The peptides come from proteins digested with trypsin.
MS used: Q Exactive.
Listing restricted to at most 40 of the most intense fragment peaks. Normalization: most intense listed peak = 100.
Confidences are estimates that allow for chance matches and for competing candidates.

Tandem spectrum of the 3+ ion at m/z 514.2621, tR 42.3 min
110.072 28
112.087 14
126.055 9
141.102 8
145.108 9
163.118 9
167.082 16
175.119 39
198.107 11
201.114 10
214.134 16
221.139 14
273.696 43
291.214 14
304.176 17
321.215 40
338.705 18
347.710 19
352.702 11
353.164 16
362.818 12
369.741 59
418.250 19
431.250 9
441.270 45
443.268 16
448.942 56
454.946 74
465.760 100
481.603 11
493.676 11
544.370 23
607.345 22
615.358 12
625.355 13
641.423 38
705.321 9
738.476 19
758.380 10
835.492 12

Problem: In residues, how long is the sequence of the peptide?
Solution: The peptide has 10 residues.

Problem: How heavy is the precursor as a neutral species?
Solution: Applying (m/z − 1.00728) × 3 yields 1539.764 Da.

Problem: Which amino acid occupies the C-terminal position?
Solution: Arginine, symbol R.

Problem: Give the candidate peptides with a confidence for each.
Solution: (+144.10)-RAS(+79.97)PS(+79.97)PPPK(+144.10)R
Probability: 0.99

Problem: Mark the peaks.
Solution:
mz,ion
175.119,y1 +R
544.370,y3 +PK(+144.10)
641.423,y4 +P
321.215,y4²⁺
738.476,y5 +P
369.741,y5²⁺
441.270,b3-H3PO4
221.139,b3-H3PO4²⁺
705.321,b5-H3PO4
353.164,b5-H3PO4²⁺
481.603,precursor-H3PO4³⁺
112.087,Imm-R-NH3
145.108,whole tag

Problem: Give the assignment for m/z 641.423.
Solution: m/z 641.423, ion y4, the last 4 residues (PPKR), charge 1+.

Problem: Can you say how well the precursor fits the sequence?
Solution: Using the theoretical m/z of 514.2595, one obtains an error of +5.0 ppm.

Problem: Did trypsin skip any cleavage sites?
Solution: Yes, 2: after R1 and K9.

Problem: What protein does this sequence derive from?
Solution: Serine/arginine repetitive matrix protein 1 (Srrm1, Q52KI8), residues 643 to 652.